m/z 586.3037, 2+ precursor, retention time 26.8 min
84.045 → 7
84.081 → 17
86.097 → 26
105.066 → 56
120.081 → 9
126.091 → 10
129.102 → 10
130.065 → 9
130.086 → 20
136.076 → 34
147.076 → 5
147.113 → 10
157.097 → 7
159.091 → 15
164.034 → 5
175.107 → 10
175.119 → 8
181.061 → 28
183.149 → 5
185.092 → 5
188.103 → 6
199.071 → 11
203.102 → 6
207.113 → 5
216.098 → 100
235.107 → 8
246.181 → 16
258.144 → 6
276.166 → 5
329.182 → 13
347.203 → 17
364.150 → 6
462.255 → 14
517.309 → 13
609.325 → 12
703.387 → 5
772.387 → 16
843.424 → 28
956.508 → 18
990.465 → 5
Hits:
1. SQIAYFSEVK [99%]
Mods: none
Chemical formula: C54H82N12O17
Precursor error: +0.6 ppm
Bonds covered: 7 of 9
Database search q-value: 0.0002
Protein: GH07914p (BG:DS00941.11, Q961T9)
Location: 54-63
Precursor neutral mass: 1170.593 Da
Fragment annotation:
84.045  imm E-H2O
84.081  imm K-NH3
86.097  imm L/I
120.081  imm F
129.102  y1-H2O
130.086  y1-NH3
136.076  imm Y
147.113  y1
188.103  a2
199.071  b2-NH3
207.113  internal AY-CO
216.098  b2
235.107  internal AY
246.181  y2
329.182  b3
364.150  internal FSE
462.255  y4
609.325  y5
772.387  y6
843.424  y7
956.508  y8

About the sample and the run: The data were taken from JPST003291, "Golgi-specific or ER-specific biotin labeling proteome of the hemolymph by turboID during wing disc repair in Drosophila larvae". Material from Drosophila melanogaster was analysed. Sample details: material: larval hemolymph; genotype: fat body Mgat2-V5-TurboID (Golgi-targeted); treatment: wing disc ablation. Enzyme: trypsin. Data were collected with HCD fragmentation on Q Exactive.